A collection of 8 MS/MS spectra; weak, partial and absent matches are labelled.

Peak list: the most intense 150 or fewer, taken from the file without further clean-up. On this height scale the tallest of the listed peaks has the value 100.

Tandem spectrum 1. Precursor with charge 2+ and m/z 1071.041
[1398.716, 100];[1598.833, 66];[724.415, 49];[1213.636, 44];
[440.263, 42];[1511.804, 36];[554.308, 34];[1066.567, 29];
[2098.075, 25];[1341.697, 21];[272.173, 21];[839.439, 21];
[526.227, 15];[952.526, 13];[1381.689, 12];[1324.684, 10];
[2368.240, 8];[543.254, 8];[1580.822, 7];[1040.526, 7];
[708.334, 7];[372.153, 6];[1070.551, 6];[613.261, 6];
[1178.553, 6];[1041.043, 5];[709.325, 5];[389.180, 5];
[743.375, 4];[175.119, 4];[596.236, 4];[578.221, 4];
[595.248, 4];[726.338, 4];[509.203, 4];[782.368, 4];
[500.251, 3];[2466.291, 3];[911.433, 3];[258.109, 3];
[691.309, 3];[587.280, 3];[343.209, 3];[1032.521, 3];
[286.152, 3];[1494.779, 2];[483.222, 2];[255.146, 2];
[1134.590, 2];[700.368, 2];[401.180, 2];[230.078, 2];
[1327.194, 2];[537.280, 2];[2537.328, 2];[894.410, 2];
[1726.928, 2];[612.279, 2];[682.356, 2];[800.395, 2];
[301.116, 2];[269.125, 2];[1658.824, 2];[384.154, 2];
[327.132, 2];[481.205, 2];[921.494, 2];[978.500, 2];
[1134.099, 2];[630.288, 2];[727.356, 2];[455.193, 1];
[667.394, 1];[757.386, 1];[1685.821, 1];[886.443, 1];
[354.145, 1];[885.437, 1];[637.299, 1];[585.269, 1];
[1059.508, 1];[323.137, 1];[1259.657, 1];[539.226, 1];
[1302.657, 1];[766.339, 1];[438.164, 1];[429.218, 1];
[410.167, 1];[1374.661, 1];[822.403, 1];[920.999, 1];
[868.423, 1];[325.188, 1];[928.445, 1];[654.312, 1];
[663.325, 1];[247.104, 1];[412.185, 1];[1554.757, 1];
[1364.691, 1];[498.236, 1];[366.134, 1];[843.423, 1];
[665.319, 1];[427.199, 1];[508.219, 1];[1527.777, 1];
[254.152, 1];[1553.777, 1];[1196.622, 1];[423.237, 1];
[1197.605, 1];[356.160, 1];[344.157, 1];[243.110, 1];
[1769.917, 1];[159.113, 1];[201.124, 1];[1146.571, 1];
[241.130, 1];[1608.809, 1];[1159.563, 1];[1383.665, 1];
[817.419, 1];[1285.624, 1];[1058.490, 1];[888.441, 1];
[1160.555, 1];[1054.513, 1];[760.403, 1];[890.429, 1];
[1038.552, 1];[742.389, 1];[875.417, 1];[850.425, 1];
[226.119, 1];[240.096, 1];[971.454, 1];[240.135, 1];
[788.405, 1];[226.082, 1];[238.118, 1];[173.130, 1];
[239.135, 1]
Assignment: unidentified

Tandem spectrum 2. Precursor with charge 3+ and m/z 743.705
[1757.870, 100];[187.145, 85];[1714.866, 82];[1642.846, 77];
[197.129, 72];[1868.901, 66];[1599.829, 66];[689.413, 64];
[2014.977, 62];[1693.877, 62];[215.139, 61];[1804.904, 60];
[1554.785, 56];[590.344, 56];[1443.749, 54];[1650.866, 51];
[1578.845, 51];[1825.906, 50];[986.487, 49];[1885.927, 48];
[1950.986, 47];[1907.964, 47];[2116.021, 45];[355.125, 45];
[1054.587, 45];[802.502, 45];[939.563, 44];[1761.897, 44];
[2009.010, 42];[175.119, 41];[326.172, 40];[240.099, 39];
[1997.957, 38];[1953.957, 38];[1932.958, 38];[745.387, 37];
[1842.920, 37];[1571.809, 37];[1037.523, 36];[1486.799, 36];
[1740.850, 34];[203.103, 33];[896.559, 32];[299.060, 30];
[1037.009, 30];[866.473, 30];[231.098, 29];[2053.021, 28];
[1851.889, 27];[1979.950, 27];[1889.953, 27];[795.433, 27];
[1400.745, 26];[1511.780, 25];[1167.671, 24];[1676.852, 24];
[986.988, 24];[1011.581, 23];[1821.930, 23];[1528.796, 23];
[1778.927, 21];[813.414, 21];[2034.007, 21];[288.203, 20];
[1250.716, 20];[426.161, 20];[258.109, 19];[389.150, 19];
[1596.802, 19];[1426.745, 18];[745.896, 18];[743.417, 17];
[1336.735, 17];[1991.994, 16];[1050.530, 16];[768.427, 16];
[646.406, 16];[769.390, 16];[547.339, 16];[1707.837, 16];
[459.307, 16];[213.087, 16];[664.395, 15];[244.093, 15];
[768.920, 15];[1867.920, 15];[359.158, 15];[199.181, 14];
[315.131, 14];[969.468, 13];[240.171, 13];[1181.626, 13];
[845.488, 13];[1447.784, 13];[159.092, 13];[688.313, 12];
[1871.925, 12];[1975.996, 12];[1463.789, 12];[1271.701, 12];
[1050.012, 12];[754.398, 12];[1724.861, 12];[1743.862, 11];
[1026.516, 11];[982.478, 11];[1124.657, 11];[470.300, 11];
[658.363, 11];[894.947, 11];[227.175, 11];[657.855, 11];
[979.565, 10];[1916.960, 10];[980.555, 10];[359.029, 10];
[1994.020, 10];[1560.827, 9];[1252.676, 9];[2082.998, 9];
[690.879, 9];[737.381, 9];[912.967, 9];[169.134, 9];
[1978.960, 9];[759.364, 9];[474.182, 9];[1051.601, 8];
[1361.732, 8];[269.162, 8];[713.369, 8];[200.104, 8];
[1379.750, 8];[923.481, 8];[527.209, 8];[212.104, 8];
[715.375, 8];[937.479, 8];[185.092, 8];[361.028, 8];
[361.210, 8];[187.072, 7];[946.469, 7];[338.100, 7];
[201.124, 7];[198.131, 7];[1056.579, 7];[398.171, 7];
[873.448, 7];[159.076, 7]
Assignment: ITEQDAQEM[+15.9949]IDHLVMK[+43.0058]LR - 90%
Theoretical neutral mass: 2228.0929 Da
Cleavages seen: 17 of 17
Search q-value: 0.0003
Peak assignments: y1 at 175.119; a2 at 187.145; b2-H2O at 197.129; b2-H2O 13C at 198.131; b2 at 215.139; y2 at 288.203; internal-QDA at 315.131; b3-H2O at 326.172; internal-TEQ at 359.158; y3 at 459.307; internal-TEQD at 474.182; y4 at 590.344; y10 2+ at 657.855; y10 2+ 13C at 658.363; y5 at 689.413; y11-H2O 2+ at 713.369; y6 at 802.502; y13-NH3 2+ at 813.414; y7 at 939.563; y8 at 1054.587; y9 at 1167.671; y10-CH4SO at 1250.716; y11-CH4SO at 1379.750; y11 at 1443.749; y12-NH3 at 1554.785; y12 at 1571.809; y13-CH4SO at 1578.845; y13 at 1642.846; y14-CH4SO at 1693.877; y14-NH3 at 1740.850; y14 at 1757.870; y15-CH4SO at 1821.930; y15-H2O at 1867.920; y15-NH3 at 1868.901; y15 at 1885.927; y16-CH4SO at 1950.986; y16-NH3 at 1997.957; y16 at 2014.977; y17 at 2116.021

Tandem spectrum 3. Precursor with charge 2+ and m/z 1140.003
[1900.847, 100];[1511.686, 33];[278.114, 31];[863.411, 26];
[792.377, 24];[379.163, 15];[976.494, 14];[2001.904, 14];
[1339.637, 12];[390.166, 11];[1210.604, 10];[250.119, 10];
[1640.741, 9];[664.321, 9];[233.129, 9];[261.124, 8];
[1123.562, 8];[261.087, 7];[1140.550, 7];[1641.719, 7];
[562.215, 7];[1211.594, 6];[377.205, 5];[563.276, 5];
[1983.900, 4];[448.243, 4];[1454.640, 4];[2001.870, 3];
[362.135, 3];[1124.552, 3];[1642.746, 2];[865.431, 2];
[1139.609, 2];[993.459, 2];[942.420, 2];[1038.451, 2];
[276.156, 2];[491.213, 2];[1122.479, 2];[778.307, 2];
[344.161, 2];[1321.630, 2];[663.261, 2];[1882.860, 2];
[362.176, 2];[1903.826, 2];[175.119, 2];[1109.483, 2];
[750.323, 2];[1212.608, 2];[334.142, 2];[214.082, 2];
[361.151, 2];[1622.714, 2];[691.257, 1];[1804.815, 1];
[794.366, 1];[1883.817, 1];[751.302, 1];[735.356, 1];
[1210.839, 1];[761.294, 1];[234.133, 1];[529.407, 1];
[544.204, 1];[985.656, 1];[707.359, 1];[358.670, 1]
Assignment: NYTPYEGDESFLAGATDATT[+27.9949]K - 85%; alternatively NYTPYEGDESFLAGATDAT[+27.9949]TK - 5%
Localization is not certain.
Theoretical neutral mass: 2277.9914 Da
Cleavages seen: 16 of 20
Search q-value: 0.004
Peak assignments for the first candidate: internal-PY-CO at 233.129; internal-PY-CO 13C at 234.133; a2 at 250.119; b2-NH3 at 261.087; internal-PY at 261.124; y2 at 276.156; b2 at 278.114; b3-H2O at 361.151; b3-NH3 at 362.135; y3 at 377.205; b3 at 379.163; internal-PYE at 390.166; y4 at 448.243; internal-TPYE at 491.213; internal-PYEGD at 562.215; y5 at 563.276; y6 at 664.321; internal-PYEGDE at 691.257; y7 at 735.356; b6-H2O at 750.323; b6-NH3 at 751.302; y8 at 792.377; y9 at 863.411; y18-NH3 2+ at 942.420; y10 at 976.494; y11 at 1123.562; y12 at 1210.604; y13-H2O at 1321.630; y13 at 1339.637; y15 at 1511.686; y16-H2O at 1622.714; y16 at 1640.741; y18-H2O at 1882.860; y18-NH3 at 1883.817; y18 at 1900.847; y19-H2O at 1983.900; y19 at 2001.904

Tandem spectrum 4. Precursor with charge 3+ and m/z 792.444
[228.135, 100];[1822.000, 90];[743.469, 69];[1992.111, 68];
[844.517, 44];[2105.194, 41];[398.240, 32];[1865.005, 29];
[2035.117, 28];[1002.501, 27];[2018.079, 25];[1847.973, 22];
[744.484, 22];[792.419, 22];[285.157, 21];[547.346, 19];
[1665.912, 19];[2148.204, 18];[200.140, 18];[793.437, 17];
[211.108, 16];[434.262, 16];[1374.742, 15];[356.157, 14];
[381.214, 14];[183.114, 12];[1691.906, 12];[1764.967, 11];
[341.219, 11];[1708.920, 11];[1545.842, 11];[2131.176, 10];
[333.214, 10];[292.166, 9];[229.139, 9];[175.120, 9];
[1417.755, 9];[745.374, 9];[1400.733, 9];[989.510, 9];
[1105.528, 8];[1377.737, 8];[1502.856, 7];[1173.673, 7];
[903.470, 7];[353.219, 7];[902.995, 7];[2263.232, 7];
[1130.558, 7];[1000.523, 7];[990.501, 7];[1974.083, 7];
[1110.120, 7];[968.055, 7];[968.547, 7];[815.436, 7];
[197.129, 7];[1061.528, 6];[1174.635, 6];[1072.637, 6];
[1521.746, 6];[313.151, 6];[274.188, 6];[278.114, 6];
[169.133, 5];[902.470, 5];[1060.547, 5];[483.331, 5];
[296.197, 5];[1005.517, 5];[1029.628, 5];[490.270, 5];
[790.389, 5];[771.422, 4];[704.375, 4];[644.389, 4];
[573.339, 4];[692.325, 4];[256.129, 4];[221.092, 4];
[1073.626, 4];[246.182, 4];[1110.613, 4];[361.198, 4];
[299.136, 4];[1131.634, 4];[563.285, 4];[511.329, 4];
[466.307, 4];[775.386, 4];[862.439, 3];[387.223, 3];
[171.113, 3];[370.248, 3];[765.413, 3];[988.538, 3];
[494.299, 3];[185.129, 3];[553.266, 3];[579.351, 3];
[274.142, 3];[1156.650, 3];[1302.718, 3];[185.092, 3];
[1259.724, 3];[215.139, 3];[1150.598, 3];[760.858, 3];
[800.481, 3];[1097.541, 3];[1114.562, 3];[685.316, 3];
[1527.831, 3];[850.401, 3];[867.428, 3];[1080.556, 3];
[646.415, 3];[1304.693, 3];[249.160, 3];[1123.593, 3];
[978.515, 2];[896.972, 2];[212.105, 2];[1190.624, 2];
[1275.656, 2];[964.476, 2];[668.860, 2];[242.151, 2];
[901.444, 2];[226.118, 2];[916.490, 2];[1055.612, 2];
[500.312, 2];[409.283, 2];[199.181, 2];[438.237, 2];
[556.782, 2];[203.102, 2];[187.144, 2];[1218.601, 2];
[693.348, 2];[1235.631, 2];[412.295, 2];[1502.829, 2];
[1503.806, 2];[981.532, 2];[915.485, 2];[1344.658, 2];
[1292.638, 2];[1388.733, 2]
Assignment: INLGIGVYKDETGK[+43.0058]TPVLTSVK - 85%
Theoretical neutral mass: 2374.3108 Da
Cleavages seen: 16 of 21
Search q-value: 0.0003
Peak assignments: internal-PV-CO at 169.133; internal-LG at 171.113; internal-LT-CO at 187.144; internal-PV at 197.129; a2 at 200.140; b2-NH3 at 211.108; internal-LT at 215.139; b2 at 228.135; b2 13C at 229.139; y2 at 246.182; internal-NLG at 285.157; internal-YK at 292.166; y3 at 333.214; b3 at 341.219; a4 at 370.248; b4-NH3 at 381.214; b4 at 398.240; y4 at 434.262; a5 at 483.331; b5-NH3 at 494.299; b5 at 511.329; y5 at 547.346; y6 at 646.415; y7 at 743.469; y8 at 844.517; y10 at 1072.637; y11-NH3 at 1156.650; y12 at 1302.718; y13-NH3 at 1400.733; y13 at 1417.755; y14-H2O at 1527.831; y14 at 1545.842; y15 at 1708.920; y17-NH3 at 1847.973; y17 at 1865.005; y19-NH3 at 2018.079; y19 at 2035.117; y20-NH3 at 2131.176; y20 at 2148.204

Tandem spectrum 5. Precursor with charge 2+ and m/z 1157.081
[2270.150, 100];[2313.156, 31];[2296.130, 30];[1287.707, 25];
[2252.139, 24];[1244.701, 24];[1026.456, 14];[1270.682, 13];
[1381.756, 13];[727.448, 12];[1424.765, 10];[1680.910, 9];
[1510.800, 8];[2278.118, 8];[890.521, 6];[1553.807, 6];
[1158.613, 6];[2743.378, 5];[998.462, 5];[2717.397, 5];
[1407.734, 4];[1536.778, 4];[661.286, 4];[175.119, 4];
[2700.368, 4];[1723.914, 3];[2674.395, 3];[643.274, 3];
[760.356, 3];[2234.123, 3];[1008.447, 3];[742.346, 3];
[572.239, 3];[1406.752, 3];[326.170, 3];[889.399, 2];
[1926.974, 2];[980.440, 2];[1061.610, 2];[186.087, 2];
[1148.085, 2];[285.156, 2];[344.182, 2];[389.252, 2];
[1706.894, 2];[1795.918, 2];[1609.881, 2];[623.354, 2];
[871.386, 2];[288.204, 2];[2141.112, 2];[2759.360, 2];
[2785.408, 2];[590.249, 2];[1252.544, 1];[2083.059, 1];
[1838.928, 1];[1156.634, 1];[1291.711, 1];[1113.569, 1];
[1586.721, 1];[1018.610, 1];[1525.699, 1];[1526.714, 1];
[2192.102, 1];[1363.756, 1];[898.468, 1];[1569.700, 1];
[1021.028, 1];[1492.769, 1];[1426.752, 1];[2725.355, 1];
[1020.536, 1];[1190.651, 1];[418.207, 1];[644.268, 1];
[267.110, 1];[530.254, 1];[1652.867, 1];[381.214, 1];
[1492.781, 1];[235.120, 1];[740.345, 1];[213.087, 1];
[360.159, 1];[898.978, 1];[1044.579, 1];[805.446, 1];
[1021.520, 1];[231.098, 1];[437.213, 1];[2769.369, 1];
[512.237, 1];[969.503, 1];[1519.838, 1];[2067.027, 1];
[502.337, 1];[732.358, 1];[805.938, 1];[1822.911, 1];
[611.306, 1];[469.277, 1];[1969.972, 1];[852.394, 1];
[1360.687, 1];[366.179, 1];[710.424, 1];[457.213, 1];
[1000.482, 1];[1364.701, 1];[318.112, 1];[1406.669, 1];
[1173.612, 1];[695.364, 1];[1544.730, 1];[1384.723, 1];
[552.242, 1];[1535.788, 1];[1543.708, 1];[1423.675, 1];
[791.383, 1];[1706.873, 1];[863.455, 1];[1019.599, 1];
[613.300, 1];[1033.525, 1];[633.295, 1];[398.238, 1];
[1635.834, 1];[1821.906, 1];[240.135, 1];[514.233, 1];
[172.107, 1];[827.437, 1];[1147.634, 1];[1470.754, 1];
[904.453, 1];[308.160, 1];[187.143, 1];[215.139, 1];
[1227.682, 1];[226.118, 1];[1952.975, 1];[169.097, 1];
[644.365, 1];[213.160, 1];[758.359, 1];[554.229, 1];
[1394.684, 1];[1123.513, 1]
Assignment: ETLMDAVEHPEK[+43.0058]YPQLTIR - 90%
Theoretical neutral mass: 2312.1471 Da
Cleavages seen: 15 of 18
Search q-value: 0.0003
Peak assignments: y1 at 175.119; b2-H2O at 213.087; b2 at 231.098; y2 at 288.204; internal-MDA at 318.112; b3-H2O at 326.170; b3 at 344.182; internal-LMD at 360.159; internal-VEH at 366.179; y3 at 389.252; internal-AVEH at 437.213; b4-H2O at 457.213; y4 at 502.337; b5-H2O at 572.239; b5 at 590.249; a6 at 633.295; b6-H2O at 643.274; b6 at 661.286; y6-NH3 at 710.424; y6 at 727.448; a7 at 732.358; b7-H2O at 742.346; b7 at 760.356; b8-H2O at 871.386; b8 at 889.399; a9 at 998.462; b9-H2O at 1008.447; b9 at 1026.456; y17-NH3 2+ at 1033.525; y8-NH3 at 1044.579; y8 at 1061.610; b10 at 1123.513; precursor-H2O 2+ at 1148.085; y9 at 1190.651; b11 at 1252.544; y10-NH3 at 1270.682; y10 at 1287.707; y11-H2O at 1406.752; y11-NH3 at 1407.734; y11 at 1424.765; y12-H2O at 1535.788; y12-NH3 at 1536.778; y12 at 1553.807; b13-NH3 at 1569.700; b13 at 1586.721; y13 at 1652.867; y14-NH3 at 1706.894; y14 at 1723.914; y15-NH3 at 1821.906; y15-NH3 13C at 1822.911; y15 at 1838.928; y16 at 1969.972; y17 at 2083.059; precursor at 2313.156

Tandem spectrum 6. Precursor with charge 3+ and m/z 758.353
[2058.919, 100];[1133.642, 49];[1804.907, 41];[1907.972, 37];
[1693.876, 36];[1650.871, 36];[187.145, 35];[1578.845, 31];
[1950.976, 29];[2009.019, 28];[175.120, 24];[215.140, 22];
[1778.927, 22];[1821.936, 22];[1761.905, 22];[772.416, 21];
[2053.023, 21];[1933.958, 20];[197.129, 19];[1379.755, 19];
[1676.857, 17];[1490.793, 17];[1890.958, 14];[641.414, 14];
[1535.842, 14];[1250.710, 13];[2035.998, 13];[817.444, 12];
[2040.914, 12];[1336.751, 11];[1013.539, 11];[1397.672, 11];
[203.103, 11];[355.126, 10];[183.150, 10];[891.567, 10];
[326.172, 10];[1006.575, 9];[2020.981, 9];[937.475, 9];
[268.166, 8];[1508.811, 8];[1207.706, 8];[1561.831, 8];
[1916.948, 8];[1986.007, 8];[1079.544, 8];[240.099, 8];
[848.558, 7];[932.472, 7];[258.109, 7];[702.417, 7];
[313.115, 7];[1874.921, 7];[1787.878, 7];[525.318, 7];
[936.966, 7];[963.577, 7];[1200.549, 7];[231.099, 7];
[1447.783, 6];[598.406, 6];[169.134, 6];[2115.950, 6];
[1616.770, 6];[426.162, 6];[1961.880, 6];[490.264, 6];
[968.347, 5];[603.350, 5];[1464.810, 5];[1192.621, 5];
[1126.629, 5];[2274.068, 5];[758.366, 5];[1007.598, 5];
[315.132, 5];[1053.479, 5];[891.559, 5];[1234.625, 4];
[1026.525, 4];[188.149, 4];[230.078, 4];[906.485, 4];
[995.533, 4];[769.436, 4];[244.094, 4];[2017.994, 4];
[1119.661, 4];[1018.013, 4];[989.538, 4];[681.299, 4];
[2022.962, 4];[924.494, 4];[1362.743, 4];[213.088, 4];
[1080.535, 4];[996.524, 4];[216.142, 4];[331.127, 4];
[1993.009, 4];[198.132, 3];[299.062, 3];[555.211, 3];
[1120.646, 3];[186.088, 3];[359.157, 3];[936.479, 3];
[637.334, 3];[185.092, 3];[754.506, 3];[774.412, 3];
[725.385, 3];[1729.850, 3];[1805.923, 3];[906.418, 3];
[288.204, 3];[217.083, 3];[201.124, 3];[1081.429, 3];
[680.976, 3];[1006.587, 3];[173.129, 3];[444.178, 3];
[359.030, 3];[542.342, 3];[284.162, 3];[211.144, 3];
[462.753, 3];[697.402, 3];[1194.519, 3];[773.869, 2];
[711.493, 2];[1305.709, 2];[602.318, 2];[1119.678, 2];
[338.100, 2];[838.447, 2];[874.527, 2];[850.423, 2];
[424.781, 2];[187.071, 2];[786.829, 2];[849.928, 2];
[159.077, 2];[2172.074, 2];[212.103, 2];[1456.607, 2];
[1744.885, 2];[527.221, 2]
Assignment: LTPSNC[+57.0215]QELLFDDVLSVER plus a calcium ion in place of two protons (+37.947 Da), site not determined - 90%
Peak assignments: y1 at 175.120; a2 at 187.145; a2 13C at 188.149; b2-H2O at 197.129; b2-H2O 13C at 198.132; b2 at 215.140; b2 13C at 216.142; y4 at 490.264; y5 at 603.350; y6 at 702.417; y7 at 817.444; y8 at 932.472; b8 at 968.347; y9 at 1079.544; b9 at 1081.429; y10 at 1192.621; b10 at 1194.519; y11 at 1305.709; b12 at 1456.607; y16 at 1961.880; y17-H2O at 2040.914; y17 at 2058.919

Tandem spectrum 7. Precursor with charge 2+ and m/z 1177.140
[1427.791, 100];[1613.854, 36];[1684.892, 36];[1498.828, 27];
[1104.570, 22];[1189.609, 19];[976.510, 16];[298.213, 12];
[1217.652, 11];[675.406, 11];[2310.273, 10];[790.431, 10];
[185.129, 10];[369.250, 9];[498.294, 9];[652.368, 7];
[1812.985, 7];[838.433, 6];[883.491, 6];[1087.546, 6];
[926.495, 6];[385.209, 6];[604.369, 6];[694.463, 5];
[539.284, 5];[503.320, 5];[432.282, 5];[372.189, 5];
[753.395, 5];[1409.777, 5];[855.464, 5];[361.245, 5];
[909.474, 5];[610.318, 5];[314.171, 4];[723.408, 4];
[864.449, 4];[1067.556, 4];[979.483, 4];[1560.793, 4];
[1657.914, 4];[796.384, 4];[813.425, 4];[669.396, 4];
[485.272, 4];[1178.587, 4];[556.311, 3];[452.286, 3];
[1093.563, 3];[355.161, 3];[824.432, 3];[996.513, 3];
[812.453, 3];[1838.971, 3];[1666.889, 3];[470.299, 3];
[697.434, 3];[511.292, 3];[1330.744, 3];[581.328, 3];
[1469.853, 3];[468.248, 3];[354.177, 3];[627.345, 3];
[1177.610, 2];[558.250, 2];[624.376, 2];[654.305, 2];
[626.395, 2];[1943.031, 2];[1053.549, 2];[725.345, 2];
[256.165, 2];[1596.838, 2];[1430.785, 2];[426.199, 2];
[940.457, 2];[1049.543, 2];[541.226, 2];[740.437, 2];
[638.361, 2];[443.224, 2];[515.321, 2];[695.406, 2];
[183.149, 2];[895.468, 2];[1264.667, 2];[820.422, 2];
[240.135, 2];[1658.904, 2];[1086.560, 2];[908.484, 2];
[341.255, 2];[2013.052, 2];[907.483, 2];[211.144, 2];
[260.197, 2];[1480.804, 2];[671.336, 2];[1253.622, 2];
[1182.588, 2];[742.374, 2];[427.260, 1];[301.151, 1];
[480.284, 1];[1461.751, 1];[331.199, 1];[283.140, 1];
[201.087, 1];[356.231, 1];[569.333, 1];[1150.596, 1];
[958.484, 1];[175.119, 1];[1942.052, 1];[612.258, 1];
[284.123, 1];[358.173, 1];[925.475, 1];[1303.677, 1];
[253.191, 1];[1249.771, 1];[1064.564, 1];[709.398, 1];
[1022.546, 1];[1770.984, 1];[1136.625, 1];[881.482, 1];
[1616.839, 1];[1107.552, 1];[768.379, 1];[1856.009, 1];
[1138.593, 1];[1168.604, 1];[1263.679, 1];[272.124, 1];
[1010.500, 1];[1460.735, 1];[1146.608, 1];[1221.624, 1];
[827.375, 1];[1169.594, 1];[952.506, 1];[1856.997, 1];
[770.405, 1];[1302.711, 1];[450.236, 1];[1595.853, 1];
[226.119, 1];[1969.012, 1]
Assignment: unassigned

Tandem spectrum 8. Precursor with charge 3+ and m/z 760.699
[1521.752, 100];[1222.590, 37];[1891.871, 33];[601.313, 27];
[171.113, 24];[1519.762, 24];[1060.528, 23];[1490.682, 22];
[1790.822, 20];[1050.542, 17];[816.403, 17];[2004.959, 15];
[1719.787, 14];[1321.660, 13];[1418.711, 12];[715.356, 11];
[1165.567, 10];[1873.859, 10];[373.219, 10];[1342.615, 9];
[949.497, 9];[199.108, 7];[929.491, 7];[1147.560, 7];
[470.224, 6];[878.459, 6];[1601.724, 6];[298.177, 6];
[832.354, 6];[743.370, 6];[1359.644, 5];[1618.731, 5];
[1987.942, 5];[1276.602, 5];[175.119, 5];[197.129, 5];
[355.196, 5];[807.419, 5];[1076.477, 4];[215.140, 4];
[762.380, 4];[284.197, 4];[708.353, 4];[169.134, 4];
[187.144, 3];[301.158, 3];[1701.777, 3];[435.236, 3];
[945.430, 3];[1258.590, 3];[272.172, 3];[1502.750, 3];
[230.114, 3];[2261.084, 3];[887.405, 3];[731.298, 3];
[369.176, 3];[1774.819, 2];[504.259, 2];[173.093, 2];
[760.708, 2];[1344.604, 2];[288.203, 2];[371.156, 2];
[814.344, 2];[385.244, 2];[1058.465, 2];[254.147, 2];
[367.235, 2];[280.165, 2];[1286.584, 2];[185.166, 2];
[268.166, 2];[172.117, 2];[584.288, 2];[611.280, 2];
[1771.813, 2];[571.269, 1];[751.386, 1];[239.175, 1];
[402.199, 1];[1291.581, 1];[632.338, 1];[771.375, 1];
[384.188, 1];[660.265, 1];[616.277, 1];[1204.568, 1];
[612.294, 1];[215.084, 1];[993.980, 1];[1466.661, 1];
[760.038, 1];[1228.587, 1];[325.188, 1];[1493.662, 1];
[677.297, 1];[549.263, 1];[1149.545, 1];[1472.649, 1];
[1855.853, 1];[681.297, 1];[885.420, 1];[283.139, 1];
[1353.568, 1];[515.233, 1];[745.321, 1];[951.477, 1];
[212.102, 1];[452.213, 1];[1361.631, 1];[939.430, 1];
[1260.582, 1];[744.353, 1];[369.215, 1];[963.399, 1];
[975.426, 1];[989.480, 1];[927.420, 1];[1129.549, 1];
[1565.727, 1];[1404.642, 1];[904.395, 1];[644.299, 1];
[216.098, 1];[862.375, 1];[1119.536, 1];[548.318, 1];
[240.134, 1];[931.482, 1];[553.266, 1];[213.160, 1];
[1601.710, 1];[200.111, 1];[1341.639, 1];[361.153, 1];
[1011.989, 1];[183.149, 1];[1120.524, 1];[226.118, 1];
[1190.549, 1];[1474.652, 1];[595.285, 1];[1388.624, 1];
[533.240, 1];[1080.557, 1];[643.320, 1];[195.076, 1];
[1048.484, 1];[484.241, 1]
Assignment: AVITATQMM[+57.0215]ESMITNPMPTR - 40%; alternatively AVITATQM[+57.0215]MESMITNPMPTR - 35%
Localization is not certain.
Peak assignments for the first candidate: b2 at 171.113; b2 13C at 172.117; y1 at 175.119; b3 at 284.197; y5 2+ at 301.158; internal-TQM at 361.153; b4-H2O at 367.235; y3 at 373.219; b4 at 385.244; internal-TATQ at 402.199; y4 at 504.259; y5-NH3 at 584.288; y5 at 601.313; y6 at 715.356; y7 at 816.403; y15-NH3 2+ at 904.395; y8 at 929.491; y16-H2O 2+ at 939.430; y9 at 1060.528; y10-H2O at 1129.549; y10 at 1147.560; y11-H2O at 1258.590; y11 at 1276.602; b14 at 1565.727

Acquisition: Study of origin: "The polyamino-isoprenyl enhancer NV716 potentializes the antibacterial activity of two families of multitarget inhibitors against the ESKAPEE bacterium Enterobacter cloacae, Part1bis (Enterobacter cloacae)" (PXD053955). organism=Enterobacter cloacae. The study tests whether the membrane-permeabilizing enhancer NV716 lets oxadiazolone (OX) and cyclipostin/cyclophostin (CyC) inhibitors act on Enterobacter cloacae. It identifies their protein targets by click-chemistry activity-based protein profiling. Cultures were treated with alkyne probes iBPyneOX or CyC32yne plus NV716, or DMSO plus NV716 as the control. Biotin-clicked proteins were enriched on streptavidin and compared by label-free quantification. Peptides were generated by digestion with trypsin. Instrument for these spectra: Q Exactive Plus. Charge deconvolution was applied to those fragments whose charge was readable.